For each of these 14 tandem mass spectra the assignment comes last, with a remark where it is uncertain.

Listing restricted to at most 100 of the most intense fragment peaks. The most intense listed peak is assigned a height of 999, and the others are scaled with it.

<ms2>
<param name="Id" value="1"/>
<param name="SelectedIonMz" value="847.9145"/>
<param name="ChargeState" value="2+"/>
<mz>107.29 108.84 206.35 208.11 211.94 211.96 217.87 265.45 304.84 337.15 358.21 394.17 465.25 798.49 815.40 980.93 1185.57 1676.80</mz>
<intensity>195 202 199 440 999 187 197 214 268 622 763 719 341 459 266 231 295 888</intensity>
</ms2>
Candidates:
#1 QPQGVNQQSAGNQPNK - 60%
#2 other - 40%
Assignments: 358.21 [y3] | 394.17 [b4-NH3] | 337.15 [b3-NH3] | 208.11 [b2-H2O] | 1185.57 [y11] | 815.40 [y8]

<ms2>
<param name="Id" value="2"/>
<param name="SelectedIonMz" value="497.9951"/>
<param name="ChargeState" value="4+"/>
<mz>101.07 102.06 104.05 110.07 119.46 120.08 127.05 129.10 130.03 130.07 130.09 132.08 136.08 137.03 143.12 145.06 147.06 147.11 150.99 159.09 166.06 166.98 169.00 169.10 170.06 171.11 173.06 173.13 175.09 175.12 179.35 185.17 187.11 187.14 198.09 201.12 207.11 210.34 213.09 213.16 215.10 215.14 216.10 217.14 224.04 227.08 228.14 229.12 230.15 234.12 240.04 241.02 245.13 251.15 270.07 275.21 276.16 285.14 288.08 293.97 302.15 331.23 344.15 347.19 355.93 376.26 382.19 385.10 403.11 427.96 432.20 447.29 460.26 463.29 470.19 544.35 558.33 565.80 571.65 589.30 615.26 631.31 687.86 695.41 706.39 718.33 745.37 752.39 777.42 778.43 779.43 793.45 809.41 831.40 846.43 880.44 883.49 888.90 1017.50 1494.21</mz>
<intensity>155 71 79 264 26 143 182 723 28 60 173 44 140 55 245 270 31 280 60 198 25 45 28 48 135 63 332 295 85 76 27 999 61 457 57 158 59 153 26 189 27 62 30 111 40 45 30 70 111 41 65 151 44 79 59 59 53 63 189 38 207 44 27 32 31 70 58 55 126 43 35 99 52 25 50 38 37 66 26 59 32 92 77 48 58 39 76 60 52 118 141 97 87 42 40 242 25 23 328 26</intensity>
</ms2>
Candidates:
#1 LVDGDDLMLHC[+71.0371]MQATKK - 90%
Assignments: 185.17 [a2] | 129.10 [y1-H2O] | 1017.50 [y8] | 147.11 [y1] | 110.07 [immonium H] | 880.44 [y7] | 213.16 [b2] | 288.08 [DGD internal] | 130.09 [y1-NH3] | 101.07 [immonium Q] | 403.11 [DGDD internal] | 447.29 [y4] | 631.31 [y10²⁺] | 104.05 [immonium M] | 687.86 [y11²⁺] | 745.37 [y12²⁺] | 376.26 [y3] | 565.80 [y9²⁺] | 275.21 [y2] | 706.39 [y6] | 382.19 [MLH internal] | 831.40 [y14²⁺] | 558.33 [y5-NH3] | 615.26 [b6] | 344.15 [DDL internal]

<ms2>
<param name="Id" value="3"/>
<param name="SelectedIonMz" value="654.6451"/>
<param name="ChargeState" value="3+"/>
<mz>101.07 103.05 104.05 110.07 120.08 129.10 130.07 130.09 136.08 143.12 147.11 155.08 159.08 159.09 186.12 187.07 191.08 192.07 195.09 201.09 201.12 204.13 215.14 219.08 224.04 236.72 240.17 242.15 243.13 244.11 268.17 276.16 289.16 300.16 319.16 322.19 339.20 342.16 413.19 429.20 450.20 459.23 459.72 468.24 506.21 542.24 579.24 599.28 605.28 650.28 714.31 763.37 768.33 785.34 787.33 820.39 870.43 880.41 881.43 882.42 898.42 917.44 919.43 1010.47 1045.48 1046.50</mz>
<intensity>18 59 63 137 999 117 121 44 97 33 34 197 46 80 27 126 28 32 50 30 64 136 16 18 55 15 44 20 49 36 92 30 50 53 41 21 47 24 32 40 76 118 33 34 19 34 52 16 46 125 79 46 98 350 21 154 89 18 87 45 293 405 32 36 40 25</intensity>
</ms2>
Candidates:
#1 HGFAEWGLFPGIAEMDGK - 99%
Calculated monoisotopic mass: 1960.9142 Da
Share of listed intensity explained: 72%
Assignments: 120.08 [immonium F] | 917.44 [y9] | 785.34 [b7] | 898.42 [b8] | 155.08 [PG internal] | 820.39 [y8] | 110.07 [immonium H] | 204.13 [y2] | 650.28 [y6] | 459.23 [y9²⁺] | 129.10 [y1-H2O] | 268.17 [PGI internal] | 870.43 [a8] | 159.09 [immonium W] | 450.20 [y4] | 104.05 [immonium M] | 579.24 [y5] | 195.09 [b2] | 339.20 [PGIA internal] | 763.37 [y7] | 130.09 [y1-NH3] | 319.16 [y3] | 1045.48 [b9] | 244.11 [WG internal] | 542.24 [b5] | 147.11 [y1] | 413.19 [b4] | 201.09 [AE internal] | 186.12 [y2-H2O] | 1046.50 [y10-H2O] | 342.16 [b3] | 880.41 [b8-H2O] | 599.28 [PGIAEM internal]

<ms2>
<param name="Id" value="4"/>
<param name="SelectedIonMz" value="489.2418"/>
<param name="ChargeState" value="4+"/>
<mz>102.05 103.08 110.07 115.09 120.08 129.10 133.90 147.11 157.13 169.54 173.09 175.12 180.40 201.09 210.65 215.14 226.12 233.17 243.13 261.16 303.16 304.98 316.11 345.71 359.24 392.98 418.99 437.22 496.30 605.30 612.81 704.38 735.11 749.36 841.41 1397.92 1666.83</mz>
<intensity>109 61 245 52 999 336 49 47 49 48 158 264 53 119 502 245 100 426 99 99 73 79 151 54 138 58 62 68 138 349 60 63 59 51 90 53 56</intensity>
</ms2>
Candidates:
#1 FLAEDITADHHVPAFDR - 90%
Calculated monoisotopic mass: 1952.9381 Da
Share of listed intensity explained: 59%
Assignments: 120.08 [immonium F] | 233.17 [a2] | 605.30 [y5] | 175.12 [y1] | 215.14 [IT internal] | 110.07 [immonium H] | 173.09 [TA internal] | 316.11 [AED internal] | 201.09 [AE internal] | 102.05 [immonium E] | 261.16 [b2] | 303.16 [y5²⁺] | 437.22 [y3] | 704.38 [y6]

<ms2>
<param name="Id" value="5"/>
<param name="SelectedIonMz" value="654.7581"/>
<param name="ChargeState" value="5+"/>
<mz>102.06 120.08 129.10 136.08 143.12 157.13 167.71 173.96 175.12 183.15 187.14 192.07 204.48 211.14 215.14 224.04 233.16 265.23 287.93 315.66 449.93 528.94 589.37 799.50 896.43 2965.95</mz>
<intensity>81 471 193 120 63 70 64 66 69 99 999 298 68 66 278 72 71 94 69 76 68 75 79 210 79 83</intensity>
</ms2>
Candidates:
#1 TLEEPPEHC[+71.0371]IFILATTEPHKIPLTIISR - 60%
#2 other - 40%
Assignments: 187.14 [a2] | 120.08 [immonium F] | 215.14 [b2] | 799.50 [y7] | 183.15 [IP-CO internal] | 102.06 [immonium E] | 589.37 [y5] | 175.12 [y1] | 211.14 [IP internal]

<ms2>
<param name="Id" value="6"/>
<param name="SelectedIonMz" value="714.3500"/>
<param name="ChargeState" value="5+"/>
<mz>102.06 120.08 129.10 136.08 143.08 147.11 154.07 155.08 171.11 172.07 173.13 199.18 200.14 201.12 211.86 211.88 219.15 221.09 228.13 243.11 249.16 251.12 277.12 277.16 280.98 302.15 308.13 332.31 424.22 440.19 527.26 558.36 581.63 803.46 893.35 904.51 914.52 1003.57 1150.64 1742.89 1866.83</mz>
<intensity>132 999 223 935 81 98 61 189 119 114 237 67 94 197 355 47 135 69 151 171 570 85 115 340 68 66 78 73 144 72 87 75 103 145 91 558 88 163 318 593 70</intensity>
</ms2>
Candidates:
#1 YGSPETEEISLNGAVMFPGFVDSHLHLIGHGEK - 60%
#2 other - 40%
Assignments: 120.08 [immonium F] | 136.08 [immonium Y] | 1742.89 [y16] | 129.10 [y1-H2O] | 243.11 [NGA internal] | 1003.57 [y9] | 228.13 [GAV internal] | 102.06 [immonium E] | 581.63 [y16³⁺] | 147.11 [y1] | 893.35 [b8] | 527.26 [y5] | 308.13 [b3] | 221.09 [b2] | 302.15 [AVM internal]

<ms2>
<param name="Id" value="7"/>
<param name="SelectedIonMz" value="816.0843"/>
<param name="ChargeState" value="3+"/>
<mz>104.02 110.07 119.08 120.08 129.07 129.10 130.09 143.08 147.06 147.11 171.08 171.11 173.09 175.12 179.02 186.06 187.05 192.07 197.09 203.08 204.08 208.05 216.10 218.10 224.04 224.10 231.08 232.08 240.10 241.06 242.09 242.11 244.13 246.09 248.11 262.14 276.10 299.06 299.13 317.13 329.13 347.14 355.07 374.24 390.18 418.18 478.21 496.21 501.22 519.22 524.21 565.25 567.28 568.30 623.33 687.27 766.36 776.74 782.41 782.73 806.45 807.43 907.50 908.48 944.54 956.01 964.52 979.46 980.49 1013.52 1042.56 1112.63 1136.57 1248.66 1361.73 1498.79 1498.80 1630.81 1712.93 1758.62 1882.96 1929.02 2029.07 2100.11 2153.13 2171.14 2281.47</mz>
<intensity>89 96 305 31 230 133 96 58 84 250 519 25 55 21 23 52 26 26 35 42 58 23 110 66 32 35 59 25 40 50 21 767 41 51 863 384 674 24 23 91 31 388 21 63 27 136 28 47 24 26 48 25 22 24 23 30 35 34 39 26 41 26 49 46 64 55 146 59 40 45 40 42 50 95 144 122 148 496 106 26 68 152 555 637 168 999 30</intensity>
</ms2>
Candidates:
#1 TC[+71.0371]AATNTTLHLIRPLGFSTDDK - 90%
Assignments: 2171.14 [y20] | 248.11 [a2] | 276.10 [b2] | 2100.11 [y19] | 2029.07 [y18] | 347.14 [b3] | 262.14 [y2] | 147.11 [y1] | 2153.13 [y20-H2O] | 1498.80 [y13] | 964.52 [y17²⁺] | 1361.73 [y12] | 418.18 [b4] | 129.10 [y1-H2O] | 216.10 [TN internal] | 1712.93 [y15] | 130.09 [y1-NH3] | 110.07 [immonium H] | 1248.66 [y11] | 317.13 [C[+71.0371]AA internal] | 218.10 [C[+71.0371]A-CO internal] | 143.08 [AA internal] | 173.09 [AT internal] | 956.01 [y17-NH3²⁺] | 246.09 [C[+71.0371]A internal] | 907.50 [y16²⁺] | 806.45 [y14²⁺] | 244.13 [y2-H2O] | 329.13 [b3-H2O] | 120.08 [immonium F] | 478.21 [y4] | 390.18 [a4] | 519.22 [b5] | 565.25 [y5] | 171.11 [LG internal] | 568.30 [y10²⁺]

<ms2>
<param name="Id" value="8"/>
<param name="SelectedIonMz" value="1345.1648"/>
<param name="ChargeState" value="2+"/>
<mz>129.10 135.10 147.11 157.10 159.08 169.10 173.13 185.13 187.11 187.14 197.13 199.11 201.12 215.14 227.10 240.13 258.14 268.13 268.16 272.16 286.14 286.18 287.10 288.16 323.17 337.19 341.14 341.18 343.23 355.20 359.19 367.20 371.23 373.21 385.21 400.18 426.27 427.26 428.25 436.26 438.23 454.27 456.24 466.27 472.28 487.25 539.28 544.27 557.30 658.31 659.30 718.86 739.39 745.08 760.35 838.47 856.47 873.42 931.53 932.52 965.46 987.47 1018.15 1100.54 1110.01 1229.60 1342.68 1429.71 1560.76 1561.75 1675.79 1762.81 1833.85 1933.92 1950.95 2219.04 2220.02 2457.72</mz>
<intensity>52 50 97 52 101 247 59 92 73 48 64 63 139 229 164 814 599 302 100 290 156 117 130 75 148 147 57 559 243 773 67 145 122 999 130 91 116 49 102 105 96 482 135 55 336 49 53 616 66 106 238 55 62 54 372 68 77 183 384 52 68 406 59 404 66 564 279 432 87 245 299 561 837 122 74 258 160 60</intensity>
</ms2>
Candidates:
#1 VSALTPSTVASDMSIELNLTDGNPEK - 99%
Calculated monoisotopic mass: 2688.3164 Da
Share of listed intensity explained: 78%
Assignments: 373.21 [y3] | 1833.85 [y17] | 240.13 [b3-H2O] | 355.20 [y3-H2O] | 544.27 [y5] | 258.14 [b3] | 1229.60 [y11] | 1762.81 [y16] | 454.27 [b5-H2O] | 1429.71 [y13] | 987.47 [y9] | 1100.54 [y10] | 760.35 [y7] | 472.28 [b5] | 268.13 [TPS-H2O internal] | 1675.79 [y15] | 272.16 [SAL internal] | 1342.68 [y12] | 169.10 [b2-H2O] | 343.23 [a4] | 659.30 [y6] | 215.14 [LT internal] | 873.42 [y8] | 227.10 [PE internal] | 286.14 [TPS internal] | 201.12 [TV internal] | 456.24 [PSTVA internal] | 287.10 [DGN internal] | 385.21 [PSTV internal] | 371.23 [b4] | 286.18 [ALT internal] | 159.08 [SA internal] | 268.16 [ALT-H2O internal] | 147.11 [y1] | 185.13 [AL internal] | 1560.76 [y14] | 856.47 [b9] | 288.16 [STV internal] | 187.11 [b2] | 838.47 [b9-H2O] | 359.19 [STVA internal] | 197.13 [LT-H2O internal] | 199.11 [TP internal] | 739.39 [b8-H2O] | 173.13 [TV-CO internal] | 129.10 [y1-H2O] | 487.25 [y4] | 187.14 [LT-CO internal]

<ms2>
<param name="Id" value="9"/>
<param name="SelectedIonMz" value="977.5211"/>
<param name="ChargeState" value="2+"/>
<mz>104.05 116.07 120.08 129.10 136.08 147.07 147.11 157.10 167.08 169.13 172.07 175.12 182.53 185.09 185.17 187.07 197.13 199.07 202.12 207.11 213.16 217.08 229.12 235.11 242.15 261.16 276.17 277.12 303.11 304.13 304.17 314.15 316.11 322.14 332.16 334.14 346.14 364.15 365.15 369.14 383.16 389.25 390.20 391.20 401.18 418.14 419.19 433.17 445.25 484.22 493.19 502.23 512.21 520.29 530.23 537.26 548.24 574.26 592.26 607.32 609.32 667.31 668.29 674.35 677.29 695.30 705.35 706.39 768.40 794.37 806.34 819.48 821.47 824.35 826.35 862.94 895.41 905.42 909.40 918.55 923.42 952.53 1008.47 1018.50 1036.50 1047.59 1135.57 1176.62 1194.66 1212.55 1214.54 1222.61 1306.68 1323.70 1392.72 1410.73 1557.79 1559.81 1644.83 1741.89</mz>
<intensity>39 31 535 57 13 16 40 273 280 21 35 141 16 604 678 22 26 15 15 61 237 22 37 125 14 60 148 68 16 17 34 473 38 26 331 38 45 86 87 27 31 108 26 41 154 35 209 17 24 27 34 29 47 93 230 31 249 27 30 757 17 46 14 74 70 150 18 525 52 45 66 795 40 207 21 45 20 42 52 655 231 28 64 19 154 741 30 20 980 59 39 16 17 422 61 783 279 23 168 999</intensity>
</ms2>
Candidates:
#1 IVPSFSEFEVLVSMLTR - 99%
Calculated monoisotopic mass: 1953.0281 Da
Share of listed intensity explained: 83%
Assignments: 1741.89 [y15] | 1194.66 [y10] | 819.48 [y7] | 1410.73 [y12] | 607.32 [y5] | 1047.59 [y9] | 185.17 [a2] | 918.55 [y8] | 185.09 [PS internal] | 120.08 [immonium F] | 706.39 [y6] | 314.15 [PSF-H2O internal] | 1323.70 [y11] | 332.16 [PSF internal] | 167.08 [PS-H2O internal] | 1557.79 [y13] | 157.10 [PS-CO internal] | 548.24 [PSFSE internal] | 213.16 [b2] | 419.19 [PSFS internal] | 1644.83 [y14] | 1036.50 [b9] | 695.30 [PSFSEF internal] | 276.17 [y2] | 175.12 [y1] | 235.11 [SF internal] | 389.25 [y3] | 520.29 [y4] | 364.15 [FSE internal] | 277.12 [EF internal] | 207.11 [SF-CO internal] | 1392.72 [y12-H2O] | 862.94 [y15-NH3²⁺] | 346.14 [FSE-H2O internal] | 104.05 [immonium M] | 229.12 [EV internal] | 493.19 [SEFE internal] | 1135.57 [b10] | 322.14 [SFS internal] | 197.13 [VP internal] | 217.08 [SE internal] | 169.13 [VP-CO internal] | 1018.50 [b9-H2O] | 1306.68 [y11-NH3] | 304.13 [SFS-H2O internal] | 199.07 [SE-H2O internal]

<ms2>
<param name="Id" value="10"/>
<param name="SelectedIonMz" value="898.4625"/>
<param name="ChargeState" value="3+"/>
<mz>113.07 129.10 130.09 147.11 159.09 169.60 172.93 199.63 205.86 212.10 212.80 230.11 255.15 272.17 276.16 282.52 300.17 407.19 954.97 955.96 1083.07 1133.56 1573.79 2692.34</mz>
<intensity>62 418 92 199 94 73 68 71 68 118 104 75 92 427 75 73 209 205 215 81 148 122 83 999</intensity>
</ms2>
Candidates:
#1 WLQTGAKPSDTVRNLFSSQGIMEK - 90%
Calculated monoisotopic mass: 2692.3643 Da
Share of listed intensity explained: 54%
Assignments: 272.17 [a2] | 129.10 [y1-H2O] | 954.97 [y17²⁺] | 300.17 [b2] | 407.19 [y3] | 147.11 [y1] | 1133.56 [y21²⁺] | 212.10 [QT-H2O internal] | 159.09 [immonium W] | 130.09 [y1-NH3] | 230.11 [QT internal] | 276.16 [y2]

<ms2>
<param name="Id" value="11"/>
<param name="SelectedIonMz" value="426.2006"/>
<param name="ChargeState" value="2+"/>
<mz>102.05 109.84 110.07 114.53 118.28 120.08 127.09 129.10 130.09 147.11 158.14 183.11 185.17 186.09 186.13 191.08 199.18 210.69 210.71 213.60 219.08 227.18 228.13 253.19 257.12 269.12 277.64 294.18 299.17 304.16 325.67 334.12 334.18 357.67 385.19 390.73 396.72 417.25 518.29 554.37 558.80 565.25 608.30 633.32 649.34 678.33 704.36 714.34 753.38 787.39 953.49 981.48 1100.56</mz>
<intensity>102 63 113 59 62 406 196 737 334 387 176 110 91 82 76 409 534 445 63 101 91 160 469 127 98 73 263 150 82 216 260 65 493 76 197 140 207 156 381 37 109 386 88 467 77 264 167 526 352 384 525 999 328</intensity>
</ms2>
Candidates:
#1 M(ox)ADTLER - 90%
Calculated monoisotopic mass: 850.3855 Da
Share of listed intensity explained: 15%
Assignments: 633.32 [y5] | 191.08 [a2] | 518.29 [y4] | 304.16 [y2] | 704.36 [y6] | 417.25 [y3] | 102.05 [immonium E] | 219.08 [b2]

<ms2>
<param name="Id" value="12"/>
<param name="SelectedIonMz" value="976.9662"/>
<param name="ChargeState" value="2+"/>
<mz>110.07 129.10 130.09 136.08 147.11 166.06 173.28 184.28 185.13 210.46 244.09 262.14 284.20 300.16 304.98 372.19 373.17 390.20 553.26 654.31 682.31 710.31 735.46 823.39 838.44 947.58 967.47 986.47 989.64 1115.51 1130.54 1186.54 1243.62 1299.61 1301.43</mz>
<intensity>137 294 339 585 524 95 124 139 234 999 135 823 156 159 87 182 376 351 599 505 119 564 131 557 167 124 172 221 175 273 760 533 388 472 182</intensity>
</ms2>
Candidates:
#1 LADSADHLYEALTYQDK - 99%
Calculated monoisotopic mass: 1951.9163 Da
Share of listed intensity explained: 80%
Assignments: 262.14 [y2] | 1130.54 [y9] | 553.26 [y4] | 136.08 [immonium Y] | 710.31 [b7] | 823.39 [b8] | 1186.54 [b11] | 147.11 [y1] | 654.31 [y5] | 1299.61 [b12] | 1243.62 [y10] | 373.17 [y3-NH3] | 390.20 [y3] | 130.09 [y1-NH3] | 129.10 [y1-H2O] | 1115.51 [b10] | 185.13 [b2] | 986.47 [b9] | 372.19 [y3-H2O] | 967.47 [y8] | 838.44 [y7] | 300.16 [b3] | 110.07 [immonium H] | 244.09 [QD internal]

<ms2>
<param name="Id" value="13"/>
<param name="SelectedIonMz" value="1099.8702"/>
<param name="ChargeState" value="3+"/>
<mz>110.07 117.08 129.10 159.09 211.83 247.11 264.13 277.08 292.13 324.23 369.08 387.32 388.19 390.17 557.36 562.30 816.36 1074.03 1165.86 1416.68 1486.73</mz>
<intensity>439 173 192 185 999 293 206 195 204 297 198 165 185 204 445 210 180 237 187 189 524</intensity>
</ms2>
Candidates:
#1 QYIEM(ox)WANVPVEVHVASEFSYNMPLLSK - 60%
#2 other - 40%
Assignments: 1486.73 [y13] | 557.36 [y5] | 110.07 [immonium H] | 324.23 [PLL internal] | 1074.03 [y19²⁺] | 562.30 [PVEVH internal] | 264.13 [a2] | 390.17 [IEM(ox) internal] | 292.13 [b2] | 277.08 [EM(ox) internal] | 129.10 [y1-H2O] | 159.09 [immonium W] | 388.19 [b3-NH3]

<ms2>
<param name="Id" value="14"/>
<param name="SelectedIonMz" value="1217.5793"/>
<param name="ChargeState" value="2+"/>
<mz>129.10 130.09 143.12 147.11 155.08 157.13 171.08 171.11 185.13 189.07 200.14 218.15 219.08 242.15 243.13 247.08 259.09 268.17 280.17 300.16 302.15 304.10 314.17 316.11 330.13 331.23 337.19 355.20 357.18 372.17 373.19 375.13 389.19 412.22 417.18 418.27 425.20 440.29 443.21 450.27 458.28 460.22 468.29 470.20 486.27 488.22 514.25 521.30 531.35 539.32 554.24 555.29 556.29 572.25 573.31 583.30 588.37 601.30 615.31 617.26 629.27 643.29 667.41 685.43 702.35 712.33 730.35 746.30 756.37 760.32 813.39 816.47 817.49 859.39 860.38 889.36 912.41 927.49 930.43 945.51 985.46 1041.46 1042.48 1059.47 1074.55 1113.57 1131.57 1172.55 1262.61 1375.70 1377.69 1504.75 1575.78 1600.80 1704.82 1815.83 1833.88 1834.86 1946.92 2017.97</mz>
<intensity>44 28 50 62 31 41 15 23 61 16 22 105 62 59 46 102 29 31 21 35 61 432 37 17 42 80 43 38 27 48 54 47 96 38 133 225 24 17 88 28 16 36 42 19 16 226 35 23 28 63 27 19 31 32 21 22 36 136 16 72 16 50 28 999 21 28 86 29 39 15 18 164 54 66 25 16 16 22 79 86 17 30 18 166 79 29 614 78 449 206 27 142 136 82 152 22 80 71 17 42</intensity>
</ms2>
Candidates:
#1 DMGIALEEAELMGEEMPGLSLAK - 99%
Calculated monoisotopic mass: 2433.1477 Da
Share of listed intensity explained: 84%
Assignments: 685.43 [y7] | 1131.57 [y11] | 1262.61 [y12] | 304.10 [b3] | 488.22 [b5] | 418.27 [y4] | 1375.70 [y13] | 1059.47 [b10] | 816.47 [y8] | 1704.82 [y16] | 1504.75 [y14] | 601.30 [b6] | 1575.78 [y15] | 417.18 [b4] | 218.15 [y2] | 247.08 [b2] | 389.19 [a4] | 945.51 [y9] | 730.35 [b7] | 331.23 [y3] | 1833.88 [y17] | 930.43 [b9] | 1074.55 [y10] | 1172.55 [b11] | 859.39 [b8] | 539.32 [PGLSLA internal] | 219.08 [a2] | 147.11 [y1] | 185.13 [IA internal] | 302.15 [MGI internal] | 242.15 [GIA internal] | 373.19 [MGIA internal] | 143.12 [GI-CO internal] | 243.13 [LE internal] | 129.10 [y1-H2O] | 2017.97 [y19] | 468.29 [PGLSL internal] | 330.13 [EEA internal] | 157.13 [IA-CO internal] | 355.20 [PGLS internal] | 314.17 [ALE internal] | 460.22 [a5] | 588.37 [y6] | 155.08 [PG internal] | 268.17 [PGL internal] | 1041.46 [b10-H2O] | 259.09 [EE internal] | 1113.57 [y11-H2O] | 130.09 [y1-NH3] | 712.33 [b7-H2O] | 531.35 [y5] | 667.41 [y7-H2O] | 171.11 [GI internal] | 583.30 [b6-H2O] | 200.14 [y2-H2O] | 573.31 [a6] | 702.35 [a7] | 470.20 [b5-H2O] | 316.11 [GEE internal] | 912.41 [b9-H2O] | 189.07 [MG internal]

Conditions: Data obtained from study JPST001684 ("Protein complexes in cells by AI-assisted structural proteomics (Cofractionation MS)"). Sample origin: Bacillus subtilis subsp. subtilis str. 168. Digestion protease: trypsin. Analysis was carried out on Q Exactive.